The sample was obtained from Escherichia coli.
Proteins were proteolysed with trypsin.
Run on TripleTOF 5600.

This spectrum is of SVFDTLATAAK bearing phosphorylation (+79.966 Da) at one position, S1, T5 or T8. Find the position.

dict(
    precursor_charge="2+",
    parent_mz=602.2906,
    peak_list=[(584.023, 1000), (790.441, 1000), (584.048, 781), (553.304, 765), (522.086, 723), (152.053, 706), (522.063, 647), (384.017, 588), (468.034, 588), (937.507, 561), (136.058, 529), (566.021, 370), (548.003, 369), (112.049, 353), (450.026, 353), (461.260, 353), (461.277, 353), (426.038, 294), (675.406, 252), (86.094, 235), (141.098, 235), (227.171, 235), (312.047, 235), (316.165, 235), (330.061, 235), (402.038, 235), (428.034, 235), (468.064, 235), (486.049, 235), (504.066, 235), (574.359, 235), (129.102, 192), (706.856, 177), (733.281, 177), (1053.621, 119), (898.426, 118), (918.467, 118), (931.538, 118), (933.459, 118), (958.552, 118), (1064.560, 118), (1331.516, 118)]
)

y7 at 675.406, y8 at 790.441 and y9 at 937.507 can be explained by S1 but not by T5. What is seen for y5 at 461.277, y8 at 790.441 and y9 at 937.507 fits S1 and does not fit T8. It is on S1, making the peptide S(ph)VFDTLATAAK.

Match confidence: 99%
Fragment ions: 86.094 L/I immonium, 129.102 y1-H2O, 316.165 b3-H3PO4, 461.277 y5, 553.304 precursor-H3PO4^2+, 574.359 y6, 675.406 y7, 790.441 y8, 937.507 y9